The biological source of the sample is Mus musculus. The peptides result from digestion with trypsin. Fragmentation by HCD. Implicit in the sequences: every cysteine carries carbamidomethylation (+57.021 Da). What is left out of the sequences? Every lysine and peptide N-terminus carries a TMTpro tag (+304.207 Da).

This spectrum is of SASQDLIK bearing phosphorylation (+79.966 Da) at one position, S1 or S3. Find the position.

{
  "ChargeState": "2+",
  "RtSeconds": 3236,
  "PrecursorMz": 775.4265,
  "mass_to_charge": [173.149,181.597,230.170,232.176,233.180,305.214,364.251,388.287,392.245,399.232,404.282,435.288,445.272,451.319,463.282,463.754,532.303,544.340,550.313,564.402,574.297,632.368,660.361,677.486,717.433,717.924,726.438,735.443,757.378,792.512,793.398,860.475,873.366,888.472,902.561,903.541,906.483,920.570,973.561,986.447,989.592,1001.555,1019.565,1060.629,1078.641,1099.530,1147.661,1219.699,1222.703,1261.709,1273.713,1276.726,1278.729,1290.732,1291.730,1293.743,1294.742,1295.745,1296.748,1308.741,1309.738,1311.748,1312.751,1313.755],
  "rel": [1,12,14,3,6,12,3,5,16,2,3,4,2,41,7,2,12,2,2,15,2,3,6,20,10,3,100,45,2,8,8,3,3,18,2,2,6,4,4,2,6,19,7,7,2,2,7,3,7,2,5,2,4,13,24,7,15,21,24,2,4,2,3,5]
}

ion(s): b1 at 392.245 and b2 at 463.282 | fits: S3 | does not fit: S1. The position is S3, as in SAS(ph)QDLIK.

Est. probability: 0.99
Fragment assignments:
726.44 p-98^2+
451.32 y1
677.49 y3
1001.56 b7-98
888.47 b6-98
392.25 b1
564.40 y2
305.21 whole tag
532.30 b3-98
792.51 y4
463.28 b2
1060.63 y7-98
989.59 y6-98
660.36 b4-98
435.29 a2
920.57 y5
873.37 b5
364.25 a1
445.27 b2-18
1099.53 b7
902.56 y5-18
986.45 b6
903.54 y5-17